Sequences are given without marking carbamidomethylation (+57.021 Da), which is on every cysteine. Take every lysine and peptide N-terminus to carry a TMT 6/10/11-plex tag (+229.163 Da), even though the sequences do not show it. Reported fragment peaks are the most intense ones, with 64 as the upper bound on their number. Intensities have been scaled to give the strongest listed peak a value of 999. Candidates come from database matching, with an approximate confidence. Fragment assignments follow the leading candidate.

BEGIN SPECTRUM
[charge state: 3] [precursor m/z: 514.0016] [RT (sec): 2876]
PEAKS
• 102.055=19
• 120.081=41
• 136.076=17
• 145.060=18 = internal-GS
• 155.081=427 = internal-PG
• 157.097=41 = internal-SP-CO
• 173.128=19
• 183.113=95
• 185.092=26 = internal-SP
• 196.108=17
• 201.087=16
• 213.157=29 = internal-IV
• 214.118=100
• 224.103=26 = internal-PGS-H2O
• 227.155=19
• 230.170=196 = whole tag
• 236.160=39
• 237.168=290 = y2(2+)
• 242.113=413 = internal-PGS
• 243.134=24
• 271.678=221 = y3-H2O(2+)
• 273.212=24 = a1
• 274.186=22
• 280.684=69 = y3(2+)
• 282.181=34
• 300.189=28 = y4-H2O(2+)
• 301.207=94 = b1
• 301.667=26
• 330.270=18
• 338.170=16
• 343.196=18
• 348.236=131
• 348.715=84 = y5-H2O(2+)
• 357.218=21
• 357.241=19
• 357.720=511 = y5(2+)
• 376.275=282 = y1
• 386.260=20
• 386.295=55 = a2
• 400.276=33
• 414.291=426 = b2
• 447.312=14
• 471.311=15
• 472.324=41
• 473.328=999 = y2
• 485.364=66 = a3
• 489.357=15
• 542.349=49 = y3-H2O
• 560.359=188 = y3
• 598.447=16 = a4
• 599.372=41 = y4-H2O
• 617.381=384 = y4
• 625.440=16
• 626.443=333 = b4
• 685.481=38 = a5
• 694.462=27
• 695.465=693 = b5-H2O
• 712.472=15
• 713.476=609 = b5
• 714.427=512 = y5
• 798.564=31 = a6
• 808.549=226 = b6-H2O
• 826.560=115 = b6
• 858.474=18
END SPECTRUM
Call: AIVLSLPGSPK (high)
Modifications: only the fixed ones
Elemental formula: C66[13C]8H128N14[15N]2O18
Precursor mass error: +1.8 ppm
Share of listed intensity explained: 89%
Bonds covered: 9 of 10
Specificity: one end was not made by the enzyme
Order not fixed by the main ion series: V3-L4

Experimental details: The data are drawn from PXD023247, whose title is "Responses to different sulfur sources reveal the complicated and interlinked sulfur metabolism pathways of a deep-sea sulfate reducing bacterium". Sample species: Oceanidesulfovibrio marinus. Experimental condition: run type: fraction series; strain: CS1; material: cells. Cleaved with trypsin. Data were collected with HCD fragmentation on Q Exactive Plus.